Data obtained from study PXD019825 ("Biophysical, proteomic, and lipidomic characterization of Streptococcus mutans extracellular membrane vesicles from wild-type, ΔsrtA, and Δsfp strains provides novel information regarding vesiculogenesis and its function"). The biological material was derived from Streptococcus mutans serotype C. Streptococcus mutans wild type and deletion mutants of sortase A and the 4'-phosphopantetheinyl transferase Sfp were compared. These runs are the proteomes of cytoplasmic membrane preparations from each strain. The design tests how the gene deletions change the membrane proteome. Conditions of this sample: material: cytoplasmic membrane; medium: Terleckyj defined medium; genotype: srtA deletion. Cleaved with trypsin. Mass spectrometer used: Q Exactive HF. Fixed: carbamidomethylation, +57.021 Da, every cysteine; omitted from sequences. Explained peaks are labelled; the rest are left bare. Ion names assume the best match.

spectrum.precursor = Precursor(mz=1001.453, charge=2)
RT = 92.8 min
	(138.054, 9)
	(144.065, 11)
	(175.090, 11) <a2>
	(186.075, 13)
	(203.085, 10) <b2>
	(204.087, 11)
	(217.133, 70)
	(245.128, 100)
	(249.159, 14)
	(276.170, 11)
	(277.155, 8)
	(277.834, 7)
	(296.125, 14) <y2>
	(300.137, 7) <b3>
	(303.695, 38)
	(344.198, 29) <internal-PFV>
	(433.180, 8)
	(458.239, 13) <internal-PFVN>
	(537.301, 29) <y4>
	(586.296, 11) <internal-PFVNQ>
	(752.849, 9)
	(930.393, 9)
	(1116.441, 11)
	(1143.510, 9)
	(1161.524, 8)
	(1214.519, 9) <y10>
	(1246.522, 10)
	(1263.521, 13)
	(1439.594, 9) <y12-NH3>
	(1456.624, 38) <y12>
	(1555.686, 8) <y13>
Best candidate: AMPFVNQNDDDAFKIYN
Probability correct: 0.90
Molecular formula: C89H128N22O29S
Theoretical neutral mass: 2000.8938 Da
Explained intensity: 34%
Backbone bonds with an ion: 7 of 16
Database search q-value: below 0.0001
Protein: Ketol-acid reductoisomerase (NADP(+)) (ilvC, Q8DW43)
Position in protein: 324-340
Species: Streptococcus mutans
Observed mass: 2000.891 Da